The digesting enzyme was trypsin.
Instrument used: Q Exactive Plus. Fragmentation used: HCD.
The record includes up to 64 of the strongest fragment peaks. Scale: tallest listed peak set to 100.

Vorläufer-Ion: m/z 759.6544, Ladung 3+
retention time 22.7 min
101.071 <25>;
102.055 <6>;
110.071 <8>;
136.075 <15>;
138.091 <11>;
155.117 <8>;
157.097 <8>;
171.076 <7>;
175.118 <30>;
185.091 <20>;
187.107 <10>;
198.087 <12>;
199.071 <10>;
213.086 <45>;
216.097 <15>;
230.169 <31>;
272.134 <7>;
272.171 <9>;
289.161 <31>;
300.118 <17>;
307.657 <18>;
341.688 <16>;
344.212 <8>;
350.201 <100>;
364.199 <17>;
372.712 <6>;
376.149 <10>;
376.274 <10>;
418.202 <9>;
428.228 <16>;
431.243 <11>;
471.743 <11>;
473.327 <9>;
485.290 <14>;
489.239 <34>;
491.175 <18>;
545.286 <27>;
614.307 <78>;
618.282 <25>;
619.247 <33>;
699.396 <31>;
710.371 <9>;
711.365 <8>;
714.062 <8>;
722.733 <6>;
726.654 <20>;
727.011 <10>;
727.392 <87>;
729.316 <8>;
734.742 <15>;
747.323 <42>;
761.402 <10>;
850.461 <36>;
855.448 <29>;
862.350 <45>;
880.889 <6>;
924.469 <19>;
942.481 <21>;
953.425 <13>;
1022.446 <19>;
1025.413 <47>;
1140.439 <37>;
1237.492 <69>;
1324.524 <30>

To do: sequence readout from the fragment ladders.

At charge 3+, a precursor m/z of 759.6544 gives a neutral mass of 2275.941 Da.

y ions: C-terminus first, starting mass water plus a proton (19.018):
y1 175.118: +156.100 = R
y2 289.161: +114.043 = N
y3 418.202: +129.041 = E
y4 489.239: +71.037 = A
y5 618.282: +129.043 = E
y6 747.323: +129.041 = E
y7 862.350: +115.027 = D
y8 1025.413: +163.063 = Y
y9 1140.439: +115.026 = D
y10 1237.492: +97.053 = P
y11 1324.524: +87.032 = S
Taking the last y ion from MH+ leaves 952.42 = a gap (residues unknown)

The b ladder begins at 1.007 (a proton) and is read from the N-terminus:
b1 344.212: +343.205 = N with the terminal +229.16
b2 431.243: +87.031 = S
b3 545.286: +114.043 = N
b ion 953.425: +408.139 = a gap (residues unknown)

Reading, N- to C-terminus: (tmt)-NSN[408.139]SPDYDEEAENR (unresolved stretches are given as masses).

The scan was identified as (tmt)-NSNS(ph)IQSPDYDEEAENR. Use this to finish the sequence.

The gap of 408.139 is S(ph)IQ, calculated 408.141.
Whole peptide: calculated 2275.943 Da, measured 2275.941.

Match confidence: confident
Fragment ions: 727.39 b5-H3PO4, 614.31 b4-H3PO4, 1237.49 y10, 1025.41 y8, 862.35 y7, 213.09 int. PD, 747.32 y6, 1140.44 y9, 489.24 y4, 619.25 y10 2+, 230.17 cleaved tag, 289.16 y2, 175.12 y1, 1324.52 y11, 855.45 b6-H3PO4, 545.29 b3, 101.07 Imm-Q, 618.28 y5, 942.48 b7-H3PO4, 185.09 int. SP, 1022.45 b7-H2O, 491.18 int. PDYD, 300.12 int. SPD, 136.08 Imm-Y, 216.10 int. QS, 953.43 b6, 198.09 int. QS-H2O, 431.24 b2, 376.15 int. PDY, 418.20 y3, 157.10 int. SP-CO, 344.21 b1, 729.32 y6-H2O, 272.13 y2-NH3, 102.06 Imm-E